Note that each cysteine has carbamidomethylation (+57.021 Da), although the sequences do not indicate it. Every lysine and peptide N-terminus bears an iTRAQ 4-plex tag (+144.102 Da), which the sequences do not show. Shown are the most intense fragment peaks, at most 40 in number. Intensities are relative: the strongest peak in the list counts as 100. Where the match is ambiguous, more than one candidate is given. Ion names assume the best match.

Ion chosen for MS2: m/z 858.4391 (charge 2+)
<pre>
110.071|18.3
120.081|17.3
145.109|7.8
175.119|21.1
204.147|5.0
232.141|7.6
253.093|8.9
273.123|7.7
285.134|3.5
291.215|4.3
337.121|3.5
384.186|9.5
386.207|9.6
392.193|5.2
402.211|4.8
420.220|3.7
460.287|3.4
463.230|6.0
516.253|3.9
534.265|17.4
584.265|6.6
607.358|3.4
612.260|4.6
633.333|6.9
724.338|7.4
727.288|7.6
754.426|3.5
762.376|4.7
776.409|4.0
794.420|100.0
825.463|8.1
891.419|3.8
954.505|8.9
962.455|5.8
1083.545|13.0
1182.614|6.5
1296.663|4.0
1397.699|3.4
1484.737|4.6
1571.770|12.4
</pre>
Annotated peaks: 175.12 (y1); 534.27 (b4); 120.08 (Imm-F); 1083.55 (y9); 954.51 (y8); 825.46 (y7); 145.11 (whole tag); 232.14 (b1); 633.33 (b5); 1182.61 (y10); 962.46 (b8); 204.15 (a1); 402.21 (b3-H2O); 762.38 (b6); 1484.74 (y13); 1296.66 (y11); 516.25 (b4-H2O); 891.42 (b7); 420.22 (b3); 754.43 (y6); 607.36 (y5); 460.29 (y4); 1397.70 (y12)
Proposed peptide: SSTNVEEAFFTLAR
Assignment confidence: almost certain
Close rivals: n/a
Modifications: only the fixed ones
Molecular formula: C73[13C]3H118N19[15N]O25
Theoretical neutral mass: 1714.8648 Da
Mass error: -0.7 ppm
Explained intensity: 43%
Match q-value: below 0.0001
Protein's organism: Mus musculus
Residues whose order the peaks leave open: T11-A13

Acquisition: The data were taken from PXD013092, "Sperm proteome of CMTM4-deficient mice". The sample was obtained from Mus musculus. enzyme=trypsin. Mass spectrometer: Q Exactive.